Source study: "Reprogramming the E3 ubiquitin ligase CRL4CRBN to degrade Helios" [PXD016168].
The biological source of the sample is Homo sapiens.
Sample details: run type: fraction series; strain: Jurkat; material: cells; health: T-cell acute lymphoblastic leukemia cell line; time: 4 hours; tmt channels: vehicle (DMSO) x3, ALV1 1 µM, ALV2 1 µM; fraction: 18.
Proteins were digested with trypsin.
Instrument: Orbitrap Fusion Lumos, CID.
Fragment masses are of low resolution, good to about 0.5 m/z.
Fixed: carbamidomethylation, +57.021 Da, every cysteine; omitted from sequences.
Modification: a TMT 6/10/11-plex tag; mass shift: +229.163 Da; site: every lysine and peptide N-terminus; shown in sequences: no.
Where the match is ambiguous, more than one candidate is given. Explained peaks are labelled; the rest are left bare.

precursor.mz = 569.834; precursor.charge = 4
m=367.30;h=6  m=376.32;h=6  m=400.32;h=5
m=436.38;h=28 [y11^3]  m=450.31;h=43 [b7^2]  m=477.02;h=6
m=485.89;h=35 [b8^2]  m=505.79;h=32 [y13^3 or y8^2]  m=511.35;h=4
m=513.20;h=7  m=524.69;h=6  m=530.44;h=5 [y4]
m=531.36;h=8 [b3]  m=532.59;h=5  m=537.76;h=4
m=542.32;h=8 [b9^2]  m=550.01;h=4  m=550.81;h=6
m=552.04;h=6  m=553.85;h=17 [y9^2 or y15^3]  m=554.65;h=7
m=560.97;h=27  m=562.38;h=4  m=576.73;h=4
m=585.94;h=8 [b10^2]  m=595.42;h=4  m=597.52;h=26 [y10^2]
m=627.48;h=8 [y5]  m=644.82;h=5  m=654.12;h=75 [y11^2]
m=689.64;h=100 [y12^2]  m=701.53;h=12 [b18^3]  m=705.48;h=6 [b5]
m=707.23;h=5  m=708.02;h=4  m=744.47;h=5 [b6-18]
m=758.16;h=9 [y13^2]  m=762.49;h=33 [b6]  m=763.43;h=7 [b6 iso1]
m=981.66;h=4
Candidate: AVMSSGHALSPIIRPLLER, probability 99%
Modifications: only the fixed ones
Chemical formula: C98[13C]4H175N28[15N]O27S
Calculated monoisotopic mass: 2275.3037 Da
Matched intensity: 78%
Cleavages seen: 10 of 18
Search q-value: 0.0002
Protein: ATPase family AAA domain-containing protein 2B (ATAD2B, Q9ULI0)
Position in protein: 667-685
Residues whose order the peaks leave open: A1-M3, P11-R14, L16-E18